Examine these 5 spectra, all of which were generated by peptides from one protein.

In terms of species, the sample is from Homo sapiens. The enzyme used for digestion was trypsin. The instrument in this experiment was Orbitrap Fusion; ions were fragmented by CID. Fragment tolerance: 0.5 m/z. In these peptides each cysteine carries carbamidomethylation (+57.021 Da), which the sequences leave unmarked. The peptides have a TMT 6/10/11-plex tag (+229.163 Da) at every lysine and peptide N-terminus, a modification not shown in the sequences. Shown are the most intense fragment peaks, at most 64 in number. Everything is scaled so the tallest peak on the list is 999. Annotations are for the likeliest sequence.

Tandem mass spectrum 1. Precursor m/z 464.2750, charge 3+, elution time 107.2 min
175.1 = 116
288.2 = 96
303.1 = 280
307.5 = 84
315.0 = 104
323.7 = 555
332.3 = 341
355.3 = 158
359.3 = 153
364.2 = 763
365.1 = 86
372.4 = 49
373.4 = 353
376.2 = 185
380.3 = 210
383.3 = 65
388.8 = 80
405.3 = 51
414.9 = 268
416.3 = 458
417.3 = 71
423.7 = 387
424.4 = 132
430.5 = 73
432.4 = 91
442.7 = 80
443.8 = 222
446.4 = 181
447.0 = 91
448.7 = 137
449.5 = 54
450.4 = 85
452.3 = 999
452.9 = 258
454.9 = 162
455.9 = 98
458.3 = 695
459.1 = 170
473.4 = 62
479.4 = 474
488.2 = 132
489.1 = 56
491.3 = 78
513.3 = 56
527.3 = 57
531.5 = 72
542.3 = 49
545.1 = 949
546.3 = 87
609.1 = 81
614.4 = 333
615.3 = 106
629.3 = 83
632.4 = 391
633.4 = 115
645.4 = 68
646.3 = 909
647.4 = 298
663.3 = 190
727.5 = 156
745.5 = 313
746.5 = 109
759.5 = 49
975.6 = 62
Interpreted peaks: {"175.1": "y1", "303.1": "y2", "416.3": "y3", "646.3": "y5", "323.7": "y5++", "759.5": "y6", "380.3": "y6++", "531.5": "b3", "632.4": "b4", "745.5": "b5", "373.4": "b5++", "423.7": "b6++", "975.6": "b7", "488.2": "b7++", "609.1": "b9++", "527.3": "y4-H2O", "629.3": "y5-NH3", "513.3": "b3-H2O", "614.4": "b4-H2O", "364.2": "b5-H2O++", "414.9": "b6-H2O++", "479.4": "b7-H2O++", "545.1": "b8++ or y4", "458.3": "precursor-H2O+++", "417.3": "y3 iso1", "615.3": "b4-H2O iso1", "633.4": "b4 iso1", "647.4": "y5 iso1", "746.5": "b5 iso1"}
Leading candidate: SLTTITELQR (0.99)

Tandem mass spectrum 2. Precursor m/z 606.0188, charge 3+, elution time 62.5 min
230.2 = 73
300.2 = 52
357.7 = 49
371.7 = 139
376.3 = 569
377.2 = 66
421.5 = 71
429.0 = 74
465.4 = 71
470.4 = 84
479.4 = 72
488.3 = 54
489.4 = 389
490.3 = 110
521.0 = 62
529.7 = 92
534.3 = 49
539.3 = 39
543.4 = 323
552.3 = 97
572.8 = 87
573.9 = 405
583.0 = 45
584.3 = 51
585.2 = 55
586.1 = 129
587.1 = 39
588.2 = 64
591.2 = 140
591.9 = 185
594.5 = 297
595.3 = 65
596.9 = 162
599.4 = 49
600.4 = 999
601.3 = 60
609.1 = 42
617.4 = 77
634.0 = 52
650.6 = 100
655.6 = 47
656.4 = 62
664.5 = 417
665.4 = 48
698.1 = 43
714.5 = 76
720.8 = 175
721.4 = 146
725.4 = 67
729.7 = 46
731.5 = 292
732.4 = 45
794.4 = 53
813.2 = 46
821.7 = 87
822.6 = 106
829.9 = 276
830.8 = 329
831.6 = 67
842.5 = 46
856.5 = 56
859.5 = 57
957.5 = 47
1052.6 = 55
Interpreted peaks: {"376.3": "y1", "489.4": "y2", "617.4": "y3", "731.5": "y4", "859.5": "y5", "371.7": "b4++", "856.5": "b5", "429.0": "b5++", "957.5": "b6", "479.4": "b6++", "543.4": "b7++", "664.5": "b9++", "720.8": "b10++", "599.4": "y3-H2O", "470.4": "b6-H2O++", "591.2": "b8-H2O++", "377.2": "y1 iso1", "490.3": "y2 iso1", "732.4": "y4 iso1"}
Leading candidate: RNLENTQNQIK (0.99)

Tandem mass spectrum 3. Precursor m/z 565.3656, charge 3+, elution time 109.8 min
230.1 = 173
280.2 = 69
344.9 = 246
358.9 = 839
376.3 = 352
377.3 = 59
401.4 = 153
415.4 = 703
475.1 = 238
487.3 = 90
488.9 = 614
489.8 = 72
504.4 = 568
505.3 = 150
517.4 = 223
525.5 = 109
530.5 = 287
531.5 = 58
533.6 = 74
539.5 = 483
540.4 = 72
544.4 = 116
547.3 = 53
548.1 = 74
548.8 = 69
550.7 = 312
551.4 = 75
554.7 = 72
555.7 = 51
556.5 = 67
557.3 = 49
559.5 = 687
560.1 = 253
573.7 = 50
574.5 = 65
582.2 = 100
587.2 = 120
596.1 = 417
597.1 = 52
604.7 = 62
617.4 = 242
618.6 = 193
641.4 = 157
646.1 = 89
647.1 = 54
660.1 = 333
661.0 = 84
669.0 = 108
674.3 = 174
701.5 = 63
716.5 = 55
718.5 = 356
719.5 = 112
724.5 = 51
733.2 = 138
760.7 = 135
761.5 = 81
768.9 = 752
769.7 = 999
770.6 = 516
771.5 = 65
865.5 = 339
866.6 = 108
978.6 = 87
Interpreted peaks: {"376.3": "y1", "504.4": "y2", "617.4": "y3", "718.5": "y4", "865.5": "y5", "978.6": "y6", "716.5": "b2", "358.9": "b2++", "415.4": "b3++", "488.9": "b4++", "539.5": "b5++", "596.1": "b6++", "660.1": "b7++", "487.3": "y2-NH3", "701.5": "y4-NH3", "530.5": "b5-H2O++", "377.3": "y1 iso1", "505.3": "y2 iso1", "719.5": "y4 iso1", "866.6": "y5 iso1"}
Leading candidate: KEIFTLQK (0.99)

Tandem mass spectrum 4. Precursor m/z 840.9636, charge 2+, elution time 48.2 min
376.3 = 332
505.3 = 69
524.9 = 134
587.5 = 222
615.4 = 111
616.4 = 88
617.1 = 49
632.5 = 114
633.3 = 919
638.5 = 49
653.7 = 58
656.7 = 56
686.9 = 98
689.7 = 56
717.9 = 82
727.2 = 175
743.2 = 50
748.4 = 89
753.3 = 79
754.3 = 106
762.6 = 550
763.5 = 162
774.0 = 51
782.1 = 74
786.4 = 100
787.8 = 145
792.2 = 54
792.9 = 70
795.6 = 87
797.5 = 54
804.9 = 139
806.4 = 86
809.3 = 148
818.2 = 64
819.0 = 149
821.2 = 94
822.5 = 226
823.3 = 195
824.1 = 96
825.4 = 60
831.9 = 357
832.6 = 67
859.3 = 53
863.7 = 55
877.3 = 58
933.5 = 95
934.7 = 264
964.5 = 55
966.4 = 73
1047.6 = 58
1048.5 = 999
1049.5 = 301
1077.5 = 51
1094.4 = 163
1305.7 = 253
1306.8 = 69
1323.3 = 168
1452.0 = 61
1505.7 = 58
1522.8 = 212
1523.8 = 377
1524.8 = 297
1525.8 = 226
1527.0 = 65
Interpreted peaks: {"376.3": "y1", "505.3": "y2", "633.3": "y3", "748.4": "y4", "877.3": "y5", "1094.4": "y7", "587.5": "b1", "933.5": "b4", "1048.5": "b5", "524.9": "b5++", "1305.7": "b7", "615.4": "y3-H2O", "859.3": "y5-H2O", "1077.5": "y7-NH3", "786.4": "b3-H2O", "831.9": "precursor-H2O++", "1049.5": "b5 iso1", "1306.8": "b7 iso1"}
Leading candidate: KCGEDQEK (0.99)

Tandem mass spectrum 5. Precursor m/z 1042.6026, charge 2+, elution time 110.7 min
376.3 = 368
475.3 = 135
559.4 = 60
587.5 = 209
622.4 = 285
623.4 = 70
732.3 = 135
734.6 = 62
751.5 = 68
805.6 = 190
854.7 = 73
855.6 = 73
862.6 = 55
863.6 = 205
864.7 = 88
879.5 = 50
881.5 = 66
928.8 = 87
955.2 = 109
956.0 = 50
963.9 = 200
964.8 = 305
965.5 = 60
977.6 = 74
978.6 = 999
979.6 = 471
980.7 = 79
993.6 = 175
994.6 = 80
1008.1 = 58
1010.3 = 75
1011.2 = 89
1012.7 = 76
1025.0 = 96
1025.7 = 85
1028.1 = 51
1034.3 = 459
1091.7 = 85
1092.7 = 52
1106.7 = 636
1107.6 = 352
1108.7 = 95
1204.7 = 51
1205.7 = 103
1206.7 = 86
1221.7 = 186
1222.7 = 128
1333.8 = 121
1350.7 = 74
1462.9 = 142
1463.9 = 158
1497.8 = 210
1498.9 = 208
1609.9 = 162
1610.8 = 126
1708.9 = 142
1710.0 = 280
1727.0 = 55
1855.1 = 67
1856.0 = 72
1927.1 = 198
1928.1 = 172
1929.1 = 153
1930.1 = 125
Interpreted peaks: {"376.3": "y1", "475.3": "y2", "622.4": "y3", "751.5": "y4", "879.5": "y5", "993.6": "y6", "1106.7": "y7", "1221.7": "y8", "1350.7": "y9", "1497.8": "y10", "587.5": "b1", "734.6": "b2", "863.6": "b3", "978.6": "b4", "1091.7": "b5", "1205.7": "b6", "1333.8": "b7", "1462.9": "b8", "1609.9": "b9", "805.6": "b9++", "1708.9": "b10", "862.6": "y5-NH3", "1204.7": "y8-NH3", "559.4": "a1", "623.4": "y3 iso1", "864.7": "b3 iso1", "979.6": "b4 iso1", "994.6": "y6 iso1", "1092.7": "b5 iso1", "1107.6": "y7 iso1", "1206.7": "b6 iso1", "1222.7": "y8 iso1", "1463.9": "b8 iso1", "1498.9": "y10 iso1", "1610.8": "b9 iso1"}
Leading candidate: KFEDINQEFVK (0.99)

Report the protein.
Uveal autoantigen with coiled-coil domains and ankyrin repeats (UACA, Q9BZF9).

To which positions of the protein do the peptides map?
KCGEDQEK (833-840), KFEDINQEFVK (889-899), RNLENTQNQIK (909-919), KEIFTLQK (1035-1042), SLTTITELQR (1296-1305).

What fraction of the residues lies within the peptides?
They cover 48 of 1416 residues (3%).